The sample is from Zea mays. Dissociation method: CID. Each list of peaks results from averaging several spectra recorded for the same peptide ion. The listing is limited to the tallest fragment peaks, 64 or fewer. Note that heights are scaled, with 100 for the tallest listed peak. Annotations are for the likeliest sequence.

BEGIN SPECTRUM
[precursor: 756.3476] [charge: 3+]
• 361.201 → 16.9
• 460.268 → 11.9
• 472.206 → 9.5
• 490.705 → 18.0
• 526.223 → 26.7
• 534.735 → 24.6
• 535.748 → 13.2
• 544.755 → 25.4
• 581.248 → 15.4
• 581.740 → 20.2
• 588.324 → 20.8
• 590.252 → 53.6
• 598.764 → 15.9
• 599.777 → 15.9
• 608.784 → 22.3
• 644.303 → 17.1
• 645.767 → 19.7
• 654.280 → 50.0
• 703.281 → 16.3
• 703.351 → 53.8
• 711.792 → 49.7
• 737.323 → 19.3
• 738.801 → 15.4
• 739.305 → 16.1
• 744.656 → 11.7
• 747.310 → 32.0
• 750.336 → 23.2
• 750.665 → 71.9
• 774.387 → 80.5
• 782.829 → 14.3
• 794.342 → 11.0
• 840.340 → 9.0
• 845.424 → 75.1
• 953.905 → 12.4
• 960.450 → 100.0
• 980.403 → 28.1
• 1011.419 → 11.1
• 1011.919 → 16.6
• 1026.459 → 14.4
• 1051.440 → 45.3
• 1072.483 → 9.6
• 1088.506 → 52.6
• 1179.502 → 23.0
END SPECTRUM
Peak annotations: 361.201 = y(3), 460.268 = y(4), 588.324 = y(5), 703.351 = y(6), 774.387 = y(7), 845.424 = y(8), 960.450 = y(9), 1088.506 = y(10), 544.755 = y(10)(2+), 608.784 = y(11)(2+), 644.303 = y(12)(2+), 1026.459 = y(19)(2+), 472.206 = b(4), 737.323 = b(6), 794.342 = b(7), 980.403 = b(9), 490.705 = b(9)(2+), 1051.440 = b(10), 526.223 = b(10)(2+), 1179.502 = b(11), 590.252 = b(11)(2+), 654.280 = b(12)(2+), 711.792 = b(13)(2+), 747.310 = b(14)(2+), 782.829 = b(15)(2+), 840.340 = b(16)(2+), 953.905 = b(18)(2+), 1011.419 = b(19)(2+), 535.748 = y(10)-H2O(2+), 599.777 = y(11)-H2O(2+), 581.248 = b(11)-H2O(2+), 581.740 = b(11)-NH3(2+), 645.767 = b(12)-NH3(2+), 703.281 = b(13)-NH3(2+), 738.801 = b(14)-NH3(2+), 750.336 = precursor-H2O(3+), 750.665 = precursor-NH3(3+), 739.305 = b(14)-NH3(2+) iso1, 1011.919 = b(19)(2+) iso1
Candidates, best first:
1) NTQQHQGGEAQQDAADQVDVK - 99%
Monoisotopic mass: 2266.0210 Da | Share of listed intensity explained: 95% | Cleavages seen: 15 of 20 | Order taken from the database: N1-T2, H5-Q6, G8-E9, V20-K21